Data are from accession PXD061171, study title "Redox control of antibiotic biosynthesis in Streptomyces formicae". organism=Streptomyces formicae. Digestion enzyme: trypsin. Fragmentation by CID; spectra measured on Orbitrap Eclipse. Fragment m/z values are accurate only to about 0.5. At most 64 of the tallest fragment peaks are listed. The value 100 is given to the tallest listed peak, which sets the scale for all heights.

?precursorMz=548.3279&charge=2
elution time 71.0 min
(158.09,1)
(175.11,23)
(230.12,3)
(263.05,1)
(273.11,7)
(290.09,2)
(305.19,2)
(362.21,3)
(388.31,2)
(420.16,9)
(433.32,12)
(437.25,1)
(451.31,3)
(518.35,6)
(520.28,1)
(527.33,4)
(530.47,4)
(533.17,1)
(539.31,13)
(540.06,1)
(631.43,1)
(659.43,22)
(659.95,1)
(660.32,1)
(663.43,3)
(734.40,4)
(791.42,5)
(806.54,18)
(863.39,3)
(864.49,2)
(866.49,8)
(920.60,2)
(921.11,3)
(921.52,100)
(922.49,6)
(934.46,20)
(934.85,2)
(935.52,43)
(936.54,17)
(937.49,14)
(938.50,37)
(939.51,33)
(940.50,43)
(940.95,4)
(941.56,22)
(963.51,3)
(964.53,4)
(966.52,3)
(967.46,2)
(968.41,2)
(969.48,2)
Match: (tmtpro)-GALLFDR - near certain
Mods: a TMTpro tag on the N-terminus
Elemental formula: C44[13C]7H83N11[15N]2O13
Precursor mass error: +0.3 ppm
Bonds covered: 5 of 6
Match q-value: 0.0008
Measured neutral mass: 1094.641 Da
Fragment assignments:
  175.11 y1
  273.11 y2-17
  290.09 y2
  362.21 b1
  420.16 y3-17
  433.32 b2
  437.25 y3
  518.35 a3
  539.31 prec-18^2
  659.43 b4
  663.43 y5
  734.40 y6
  806.54 b5
  921.52 b6
  922.49 b6 M+1